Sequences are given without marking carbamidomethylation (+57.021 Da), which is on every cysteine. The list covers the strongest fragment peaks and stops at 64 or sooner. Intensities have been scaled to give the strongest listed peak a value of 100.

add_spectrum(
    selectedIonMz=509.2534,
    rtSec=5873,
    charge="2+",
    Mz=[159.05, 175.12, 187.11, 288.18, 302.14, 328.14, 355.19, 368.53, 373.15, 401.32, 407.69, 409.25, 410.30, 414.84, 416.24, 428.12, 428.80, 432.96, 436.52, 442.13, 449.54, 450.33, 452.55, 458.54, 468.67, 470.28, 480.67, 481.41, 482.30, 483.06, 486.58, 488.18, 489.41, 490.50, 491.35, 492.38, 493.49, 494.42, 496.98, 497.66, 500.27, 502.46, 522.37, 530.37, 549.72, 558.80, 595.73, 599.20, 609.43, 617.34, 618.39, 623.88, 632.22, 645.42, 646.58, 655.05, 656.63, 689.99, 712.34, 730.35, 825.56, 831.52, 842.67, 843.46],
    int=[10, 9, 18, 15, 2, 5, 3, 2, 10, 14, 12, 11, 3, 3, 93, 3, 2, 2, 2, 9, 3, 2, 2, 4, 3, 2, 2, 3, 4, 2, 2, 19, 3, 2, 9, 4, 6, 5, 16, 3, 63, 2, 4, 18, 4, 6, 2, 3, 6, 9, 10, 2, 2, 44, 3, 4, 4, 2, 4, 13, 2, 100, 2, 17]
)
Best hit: GEWDELLR (99%)
Modified residues: none; Molecular formula: C45H68N12O15; Monoisotopic mass: 1016.4927 Da; Matched intensity: 70%; Backbone bonds with an ion: 6 of 7; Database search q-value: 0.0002; From protein: Mannose-6-phosphate isomerase ManA (manA, O31646); Protein's organism: Bacillus subtilis; Neutral mass: 1016.492 Da
Ions assigned: 175.12 y(1), 288.18 y(2), 401.32 y(3), 530.37 y(4), 645.42 y(5), 831.52 y(6), 416.24 y(6)(2+), 187.11 b(2), 373.15 b(3), 488.18 b(4), 617.34 b(5), 730.35 b(6), 843.46 b(7), 355.19 b(3)-H2O, 470.28 b(4)-H2O, 599.20 b(5)-H2O, 712.34 b(6)-H2O, 500.27 precursor-H2O(2+), 646.58 y(5) iso1

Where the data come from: The sample is from Bacillus subtilis subsp. subtilis str. 168. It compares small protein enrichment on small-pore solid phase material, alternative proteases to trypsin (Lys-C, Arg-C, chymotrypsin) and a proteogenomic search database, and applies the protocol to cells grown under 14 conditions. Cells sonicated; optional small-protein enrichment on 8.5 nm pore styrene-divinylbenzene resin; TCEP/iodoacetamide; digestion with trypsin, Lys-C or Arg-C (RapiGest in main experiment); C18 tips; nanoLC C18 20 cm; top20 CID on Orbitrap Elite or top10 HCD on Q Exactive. Proteins were digested with trypsin. Acquired with CID fragmentation. Fragments were measured at unit resolution, so match them within 0.5 m/z.